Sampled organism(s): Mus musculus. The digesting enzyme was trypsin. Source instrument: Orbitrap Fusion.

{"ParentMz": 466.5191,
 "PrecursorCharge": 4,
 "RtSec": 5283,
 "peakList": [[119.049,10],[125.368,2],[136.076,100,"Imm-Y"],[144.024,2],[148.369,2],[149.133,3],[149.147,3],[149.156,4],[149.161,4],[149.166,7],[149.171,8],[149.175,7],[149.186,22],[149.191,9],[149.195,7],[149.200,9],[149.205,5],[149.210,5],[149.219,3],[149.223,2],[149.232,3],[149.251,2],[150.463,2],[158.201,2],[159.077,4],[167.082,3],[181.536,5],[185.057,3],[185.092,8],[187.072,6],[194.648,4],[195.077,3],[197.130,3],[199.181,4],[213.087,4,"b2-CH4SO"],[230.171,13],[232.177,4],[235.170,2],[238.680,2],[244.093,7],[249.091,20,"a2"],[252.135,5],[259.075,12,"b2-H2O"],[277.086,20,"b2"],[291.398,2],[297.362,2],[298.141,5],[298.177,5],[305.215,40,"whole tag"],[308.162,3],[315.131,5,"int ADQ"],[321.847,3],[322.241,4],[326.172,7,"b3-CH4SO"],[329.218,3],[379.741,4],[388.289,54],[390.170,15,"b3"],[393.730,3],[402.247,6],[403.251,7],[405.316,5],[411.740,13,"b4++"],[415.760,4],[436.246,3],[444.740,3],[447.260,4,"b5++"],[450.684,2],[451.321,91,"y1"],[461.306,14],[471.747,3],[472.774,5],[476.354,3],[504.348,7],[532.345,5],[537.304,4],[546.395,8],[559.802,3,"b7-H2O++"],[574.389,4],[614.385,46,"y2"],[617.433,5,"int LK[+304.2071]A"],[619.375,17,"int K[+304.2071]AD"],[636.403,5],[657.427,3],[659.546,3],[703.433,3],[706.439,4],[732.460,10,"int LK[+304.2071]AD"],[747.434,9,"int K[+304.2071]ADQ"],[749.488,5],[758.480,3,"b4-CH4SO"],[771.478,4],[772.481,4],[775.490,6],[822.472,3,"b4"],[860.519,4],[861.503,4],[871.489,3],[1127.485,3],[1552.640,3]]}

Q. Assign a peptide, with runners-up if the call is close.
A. M[+15.9949]ELK[+304.2071]ADQLYK[+304.2071] (99%)

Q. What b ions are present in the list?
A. b2, b3, b4 and b5.

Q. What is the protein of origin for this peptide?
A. Pyruvate dehydrogenase E1 component subunit alpha, somatic form, mitochondrial (Pdha1, P35486), residues 74 to 83 (shared; other genes: 1).

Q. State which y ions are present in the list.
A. y1 and y2.

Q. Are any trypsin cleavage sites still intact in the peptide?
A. 1, C-terminal to K4.